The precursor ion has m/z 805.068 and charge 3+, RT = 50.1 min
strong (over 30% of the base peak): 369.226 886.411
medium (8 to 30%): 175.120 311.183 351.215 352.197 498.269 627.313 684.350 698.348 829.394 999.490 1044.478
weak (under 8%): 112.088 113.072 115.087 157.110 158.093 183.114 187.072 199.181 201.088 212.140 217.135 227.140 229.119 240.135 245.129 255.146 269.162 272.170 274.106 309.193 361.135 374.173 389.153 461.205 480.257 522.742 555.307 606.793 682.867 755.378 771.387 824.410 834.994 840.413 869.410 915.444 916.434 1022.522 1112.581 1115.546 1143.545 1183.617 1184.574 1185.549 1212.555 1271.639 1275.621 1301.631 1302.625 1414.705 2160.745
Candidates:
1. PGRPFESSGEVSALLGMAEEPPR (99%)
PTMs: none | Calculated monoisotopic mass: 2412.1744 Da | Bonds covered: 18 of 22 | Measured neutral mass: 2412.182 Da
Fragment ions: [(175.120, "y1"), (272.170, "y2"), (369.226, "y3"), (498.269, "y4"), (627.313, "y5"), (698.348, "y6"), (829.394, "y7"), (886.411, "y8"), (999.490, "y9"), (1112.581, "y10"), (1183.617, "y11"), (311.183, "b3"), (555.307, "b5"), (684.350, "b6"), (771.387, "b7"), (915.444, "b9"), (1044.478, "b10"), (522.742, "b10^2+"), (1143.545, "b11"), (1414.705, "b14"), (157.110, "y1-H2O"), (158.093, "y1-NH3"), (255.146, "y2-NH3"), (351.215, "y3-H2O"), (352.197, "y3-NH3"), (480.257, "y4-H2O"), (606.793, "b12-H2O^2+"), (1115.546, "a11"), (187.072, "int. GE"), (201.088, "int. AE"), (217.135, "int. PF-CO"), (229.119, "int. EV"), (245.129, "int. PF"), (274.106, "int. SGE"), (361.135, "int. ESSG"), (374.173, "int. PFE"), (389.153, "int. GMAE"), (461.205, "int. PFES"), (112.088, "imm. R-NH3")]

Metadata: Sample origin: Homo sapiens. Fragmentation was carried out by HCD.